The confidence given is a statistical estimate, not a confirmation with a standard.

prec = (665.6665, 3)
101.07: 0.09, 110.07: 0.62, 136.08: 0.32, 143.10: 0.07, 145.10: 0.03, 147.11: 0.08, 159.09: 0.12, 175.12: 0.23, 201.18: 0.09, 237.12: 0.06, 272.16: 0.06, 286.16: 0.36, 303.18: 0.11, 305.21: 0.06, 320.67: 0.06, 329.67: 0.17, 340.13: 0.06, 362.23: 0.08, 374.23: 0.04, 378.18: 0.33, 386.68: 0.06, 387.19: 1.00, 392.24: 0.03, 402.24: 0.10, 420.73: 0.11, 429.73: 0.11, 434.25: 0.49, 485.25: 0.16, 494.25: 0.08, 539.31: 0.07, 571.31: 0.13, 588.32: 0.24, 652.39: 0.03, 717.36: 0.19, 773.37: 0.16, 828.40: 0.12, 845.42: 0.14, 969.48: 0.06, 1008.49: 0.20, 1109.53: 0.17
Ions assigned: 101.07 [imm(Q)], 110.07 [imm(H)], 136.08 [imm(Y)], 159.09 [imm(W)], 175.12 [y1+], 286.16 [b2++], 303.18 [y2+], 320.67 [b3-H2O++], 329.67 [b3++], 340.13 [internal HSD], 378.18 [b4-H2O++], 387.19 [b4++], 402.24 [y3+], 434.25 [b1+], 485.25 [b6-H2O++], 494.25 [b6++], 571.31 [b2+], 588.32 [y4+], 717.36 [y5+], 773.37 [b4+], 828.40 [y6-NH3+], 845.42 [y6+], 969.48 [b6-H2O+], 1008.49 [y7+], 1109.53 [y8+]
Call: [+304.2054]-Q[+0.9840]HSDITYQEWVQR - confident, 99%
Modifications: an iTRAQ 8-plex tag on the N-terminus and deamidation on Q1
Monoisotopic mass: 1993.9801 Da
Matched intensity: 85%
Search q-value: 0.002
Order not shown by the fragments: none

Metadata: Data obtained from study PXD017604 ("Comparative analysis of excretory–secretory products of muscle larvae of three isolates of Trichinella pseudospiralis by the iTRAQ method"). Species: Trichinella pseudospiralis. Excretory-secretory products of muscle larvae from three geographic isolates of Trichinella pseudospiralis (Russia, USA, Australia) were compared by iTRAQ-based quantitative proteomics. Each isolate was labelled with two iTRAQ channels, and all six were pooled, so every run holds all isolates. Sample details: material: excretory-secretory products of muscle larvae; time: muscle larva stage; isolates mixed: USA, Australia, Russia (2 channels each). The enzyme used for digestion was trypsin. Instrument | Q Exactive.